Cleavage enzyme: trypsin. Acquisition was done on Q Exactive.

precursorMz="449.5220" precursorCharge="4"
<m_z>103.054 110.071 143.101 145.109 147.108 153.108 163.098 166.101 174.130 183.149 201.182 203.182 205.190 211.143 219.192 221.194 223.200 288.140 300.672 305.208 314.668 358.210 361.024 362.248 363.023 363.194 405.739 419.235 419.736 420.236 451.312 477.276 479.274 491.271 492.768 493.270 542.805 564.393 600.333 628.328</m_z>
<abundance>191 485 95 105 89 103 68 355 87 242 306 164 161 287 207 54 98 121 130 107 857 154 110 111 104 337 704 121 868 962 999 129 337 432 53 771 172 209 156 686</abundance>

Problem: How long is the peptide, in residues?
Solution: The peptide is 10 residues long.

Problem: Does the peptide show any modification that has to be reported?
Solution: Yes - an iTRAQ 8-plex tag on the N-terminus and an iTRAQ 8-plex tag on K10.

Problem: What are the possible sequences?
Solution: [iTRAQ8plex]-DAHPLFVFLK[iTRAQ8plex], confident

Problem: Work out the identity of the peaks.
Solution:
m/z 451.312: y1
m/z 564.393: y2
m/z 420.236: b1
m/z 491.271: b2
m/z 628.328: b3
m/z 314.668: b3++
m/z 363.194: b4++
m/z 419.736: b5++
m/z 493.270: b6++
m/z 542.805: b7++
m/z 600.333: a3
m/z 183.149: internal PL-CO
m/z 211.143: internal PL
m/z 358.210: internal PLF
m/z 419.235: internal AHPL
m/z 110.071: immonium H
m/z 305.208: tag ion

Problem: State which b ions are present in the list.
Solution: b1, b2, b3, b4, b5, b6 and b7.

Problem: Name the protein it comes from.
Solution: Glutathione peroxidase 1 (A0A1X8VCH5), residues 41 to 50.

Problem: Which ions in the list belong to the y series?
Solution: y1 and y2.

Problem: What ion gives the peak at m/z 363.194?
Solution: For m/z 363.194, the assignment is b4++: the first 4 residues (DAHP), charge 2+.